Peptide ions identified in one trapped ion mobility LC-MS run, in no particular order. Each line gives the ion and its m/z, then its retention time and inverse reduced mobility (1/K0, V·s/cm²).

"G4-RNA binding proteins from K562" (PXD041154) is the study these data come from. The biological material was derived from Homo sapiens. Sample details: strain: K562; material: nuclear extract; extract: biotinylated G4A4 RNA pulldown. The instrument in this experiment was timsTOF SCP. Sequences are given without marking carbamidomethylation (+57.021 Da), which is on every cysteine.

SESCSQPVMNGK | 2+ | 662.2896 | 9.9 min | 0.892
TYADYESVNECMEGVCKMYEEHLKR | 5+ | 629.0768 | 32.2 min | 0.839
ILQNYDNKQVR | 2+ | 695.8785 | 12.5 min | 0.981
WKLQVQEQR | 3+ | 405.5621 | 18.2 min | 0.732
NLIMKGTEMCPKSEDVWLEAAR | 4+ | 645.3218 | 28.6 min | 0.888
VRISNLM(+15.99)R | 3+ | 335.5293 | 12.6 min | 0.674
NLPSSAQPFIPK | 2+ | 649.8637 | 25.3 min | 0.921
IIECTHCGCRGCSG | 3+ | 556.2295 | 8.7 min | 0.769
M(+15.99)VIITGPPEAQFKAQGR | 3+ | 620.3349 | 21.7 min | 0.878
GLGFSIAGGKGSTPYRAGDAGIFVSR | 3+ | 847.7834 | 28.6 min | 1.026
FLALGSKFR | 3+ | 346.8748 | 22.8 min | 0.724
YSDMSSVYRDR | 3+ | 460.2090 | 16.4 min | 0.750
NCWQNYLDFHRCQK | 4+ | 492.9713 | 25.3 min | 0.737
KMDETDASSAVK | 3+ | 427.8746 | 9.7 min | 0.721
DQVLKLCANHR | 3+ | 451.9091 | 13.8 min | 0.742
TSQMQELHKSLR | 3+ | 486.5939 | 12.6 min | 0.781
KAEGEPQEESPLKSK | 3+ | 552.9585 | 9.4 min | 0.836
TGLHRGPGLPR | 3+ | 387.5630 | 10.0 min | 0.752
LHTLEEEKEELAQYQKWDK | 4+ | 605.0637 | 25.1 min | 0.884
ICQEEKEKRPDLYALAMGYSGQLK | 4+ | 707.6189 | 29.4 min | 0.972
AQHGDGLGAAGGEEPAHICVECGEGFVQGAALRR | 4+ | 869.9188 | 24.9 min | 1.067
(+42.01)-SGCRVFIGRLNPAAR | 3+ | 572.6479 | 23.8 min | 0.867
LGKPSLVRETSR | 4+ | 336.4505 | 11.1 min | 0.700
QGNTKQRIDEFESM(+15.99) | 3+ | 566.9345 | 15.8 min | 0.765
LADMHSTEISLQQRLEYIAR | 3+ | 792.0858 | 33.0 min | 0.989
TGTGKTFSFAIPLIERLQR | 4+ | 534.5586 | 36.0 min | 0.832
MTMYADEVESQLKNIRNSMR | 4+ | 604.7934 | 34.2 min | 0.839
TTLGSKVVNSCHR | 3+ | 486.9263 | 9.6 min | 0.766
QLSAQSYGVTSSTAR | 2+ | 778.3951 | 17.2 min | 1.003
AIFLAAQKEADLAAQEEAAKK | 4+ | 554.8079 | 24.8 min | 0.829
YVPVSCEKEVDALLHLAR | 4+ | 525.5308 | 34.0 min | 0.820
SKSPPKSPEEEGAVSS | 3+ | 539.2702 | 9.0 min | 0.769
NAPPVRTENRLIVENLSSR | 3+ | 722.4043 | 20.1 min | 0.906
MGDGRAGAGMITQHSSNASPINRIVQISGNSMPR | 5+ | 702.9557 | 26.9 min | 0.937
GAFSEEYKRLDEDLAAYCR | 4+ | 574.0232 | 32.7 min | 0.808
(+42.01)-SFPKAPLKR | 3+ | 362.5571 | 16.7 min | 0.722
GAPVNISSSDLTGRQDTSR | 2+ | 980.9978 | 18.6 min | 1.165
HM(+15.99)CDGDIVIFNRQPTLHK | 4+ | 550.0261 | 19.5 min | 0.804
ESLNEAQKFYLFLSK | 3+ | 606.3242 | 36.5 min | 0.835
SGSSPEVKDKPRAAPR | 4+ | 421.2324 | 6.0 min | 0.727
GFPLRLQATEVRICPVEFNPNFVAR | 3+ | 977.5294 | 35.5 min | 1.075